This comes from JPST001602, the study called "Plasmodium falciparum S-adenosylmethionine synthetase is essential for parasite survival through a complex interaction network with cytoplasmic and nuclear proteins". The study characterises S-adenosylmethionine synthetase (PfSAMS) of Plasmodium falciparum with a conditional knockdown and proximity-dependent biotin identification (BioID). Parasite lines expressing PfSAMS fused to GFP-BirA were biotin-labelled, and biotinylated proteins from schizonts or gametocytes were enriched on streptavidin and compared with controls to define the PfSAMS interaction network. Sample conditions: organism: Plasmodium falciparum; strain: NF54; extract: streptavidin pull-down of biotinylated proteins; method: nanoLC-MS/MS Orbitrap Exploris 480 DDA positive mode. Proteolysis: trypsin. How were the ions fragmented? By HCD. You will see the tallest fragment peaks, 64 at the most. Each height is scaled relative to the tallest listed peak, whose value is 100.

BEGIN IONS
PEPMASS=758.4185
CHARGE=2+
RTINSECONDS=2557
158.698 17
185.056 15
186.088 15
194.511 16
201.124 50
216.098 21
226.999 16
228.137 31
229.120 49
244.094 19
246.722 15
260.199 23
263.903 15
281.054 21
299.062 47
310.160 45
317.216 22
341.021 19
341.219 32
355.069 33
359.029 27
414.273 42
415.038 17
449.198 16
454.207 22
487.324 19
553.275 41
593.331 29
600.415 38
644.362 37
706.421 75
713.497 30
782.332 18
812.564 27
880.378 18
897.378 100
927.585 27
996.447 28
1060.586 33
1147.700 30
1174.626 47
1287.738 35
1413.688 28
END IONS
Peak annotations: 260.199 is y2; 317.216 is y3; 593.331 is y5; 706.421 is y6; 1060.586 is y7; 1174.626 is y8; 1287.738 is y9; 644.362 is y9^2; 229.120 is b2; 201.124 is a2
Candidate peptides:
1. IDINK(+226.08)LFEGLK, probability 90%
Modified residues: biotinylation on K5; Molecular formula: C70H114N16O19S; Monoisotopic mass: 1514.8167 Da; Precursor error: +3.8 ppm; Observed mass: 1514.822 Da; Residues whose order the peaks leave open: I1-D2, F7-E8, L10-K11